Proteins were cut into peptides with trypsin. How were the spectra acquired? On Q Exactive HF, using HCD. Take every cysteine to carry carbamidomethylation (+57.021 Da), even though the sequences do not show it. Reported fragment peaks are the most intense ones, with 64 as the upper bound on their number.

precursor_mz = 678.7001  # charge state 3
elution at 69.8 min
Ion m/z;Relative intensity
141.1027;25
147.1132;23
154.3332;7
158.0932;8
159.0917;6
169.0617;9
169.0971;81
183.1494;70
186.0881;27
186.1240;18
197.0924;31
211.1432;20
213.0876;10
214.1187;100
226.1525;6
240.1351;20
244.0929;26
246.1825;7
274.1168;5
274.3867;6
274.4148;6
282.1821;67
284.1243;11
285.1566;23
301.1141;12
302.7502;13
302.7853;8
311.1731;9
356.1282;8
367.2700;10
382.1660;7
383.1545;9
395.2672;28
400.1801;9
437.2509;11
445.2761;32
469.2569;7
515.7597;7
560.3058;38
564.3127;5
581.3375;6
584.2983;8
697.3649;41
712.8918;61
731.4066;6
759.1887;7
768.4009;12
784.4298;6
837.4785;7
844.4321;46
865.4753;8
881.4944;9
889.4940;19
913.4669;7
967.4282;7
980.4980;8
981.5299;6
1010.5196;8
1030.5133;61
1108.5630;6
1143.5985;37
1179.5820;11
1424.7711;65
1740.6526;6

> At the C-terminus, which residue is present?
Lysine, symbol K.

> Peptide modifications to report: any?
Yes, specifically deamidation on N14.

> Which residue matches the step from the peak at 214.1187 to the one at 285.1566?
Spacing 71.0379 -> alanine (A), residue mass 71.0371.

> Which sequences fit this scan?
VNADPIPAIIWFHN[+0.9840]GAAVK (0.99)

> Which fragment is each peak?
m/z 214.1187: b2
m/z 169.0971: int. PA
m/z 183.1494: int. PI-CO
m/z 282.1821: int. IPA
m/z 1424.7711: y13
m/z 712.8918: y13(2+)
m/z 1030.5133: y9
m/z 844.4321: y8
m/z 697.3649: y7
m/z 560.3058: y6
m/z 1143.5985: y10
m/z 445.2761: y5
m/z 197.0924: b2-NH3
m/z 395.2672: int. IPAI
m/z 186.0881: int. NA
m/z 244.0929: int. N[+0.9840]GA
m/z 141.1027: int. PA-CO
m/z 147.1132: y1
m/z 285.1566: b3
m/z 211.1432: int. PI
m/z 186.1240: a2
m/z 301.1141: int. NAD
m/z 284.1243: int. ADP
m/z 213.0876: int. DP
m/z 400.1801: b4
m/z 383.1545: b4-NH3
m/z 584.2983: int. IWFH
m/z 158.0932: int. NA-CO
m/z 515.7597: y9(2+)
m/z 246.1825: y2
m/z 159.0917: imm(W)

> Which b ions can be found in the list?
b2, b3 and b4.

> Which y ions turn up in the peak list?
y1, y2, y5, y6, y7, y8, y9, y10 and y13.

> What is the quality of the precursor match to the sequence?
Calculated m/z: 678.6984; error: +2.5 ppm.